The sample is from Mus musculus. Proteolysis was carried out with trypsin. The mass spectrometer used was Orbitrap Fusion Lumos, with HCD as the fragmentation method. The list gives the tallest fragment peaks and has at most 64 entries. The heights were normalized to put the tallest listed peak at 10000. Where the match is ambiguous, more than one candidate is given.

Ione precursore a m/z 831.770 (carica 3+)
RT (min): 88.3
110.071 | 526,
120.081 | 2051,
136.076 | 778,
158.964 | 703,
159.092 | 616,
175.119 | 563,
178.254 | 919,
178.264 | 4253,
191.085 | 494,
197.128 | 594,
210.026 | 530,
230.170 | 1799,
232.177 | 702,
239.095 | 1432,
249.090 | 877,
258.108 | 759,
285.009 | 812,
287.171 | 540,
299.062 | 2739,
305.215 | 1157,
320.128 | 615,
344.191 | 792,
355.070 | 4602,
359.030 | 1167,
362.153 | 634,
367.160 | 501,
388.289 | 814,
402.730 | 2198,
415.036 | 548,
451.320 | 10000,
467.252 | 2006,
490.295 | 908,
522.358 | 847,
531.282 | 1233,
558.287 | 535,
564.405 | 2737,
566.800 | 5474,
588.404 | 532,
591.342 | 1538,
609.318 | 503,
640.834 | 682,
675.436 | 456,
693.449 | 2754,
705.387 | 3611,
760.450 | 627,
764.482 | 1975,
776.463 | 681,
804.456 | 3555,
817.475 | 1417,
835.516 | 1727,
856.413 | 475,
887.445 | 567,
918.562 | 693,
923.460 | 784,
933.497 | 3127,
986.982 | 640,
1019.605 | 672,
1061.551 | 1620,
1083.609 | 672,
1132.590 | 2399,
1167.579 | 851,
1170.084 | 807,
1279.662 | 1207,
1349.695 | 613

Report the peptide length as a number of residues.
The peptide has 17 residues.

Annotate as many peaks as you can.
- 451.320: y1 +K[+304.2071]
- 564.405: y2 +I
- 693.449: y3 +E
- 764.482: y4 +A
- 835.516: y5 +A
- 1083.609: y7 +TM[+15.9949]
- 490.295: b2 +[+304.2071]-NA
- 591.342: b3 +T
- 705.387: b4 +N
- 804.456: b5 +V
- 933.497: b6 +E
- 1061.551: b7 +Q
- 1132.590: b8 +A
- 1279.662: b9 +F
- 675.436: y3-H2O
- 918.562: y6-CH4SO
- 1019.605: y7-CH4SO
- 776.463: a5
- 249.090: int TM[+15.9949]
- 258.108: int EQ
- 320.128: int TM[+15.9949]A
- 120.081: immonium F
- 305.215: whole tag

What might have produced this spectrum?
{"[+304.2071]-NATNVEQAFMTM[+15.9949]AAEIK[+304.2071]": "90%", "[+304.2071]-NATNVEQAFM[+15.9949]TMAAEIK[+304.2071]": "5%"}
The peaks do not settle the modification site.

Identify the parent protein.
Ras-related protein Rab-1B (Rab1b, Q9D1G1), residues 154 to 170.

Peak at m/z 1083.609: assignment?
Identity of m/z 1083.609: y7 - the last 7 residues (TMAAEIK), charge 1+.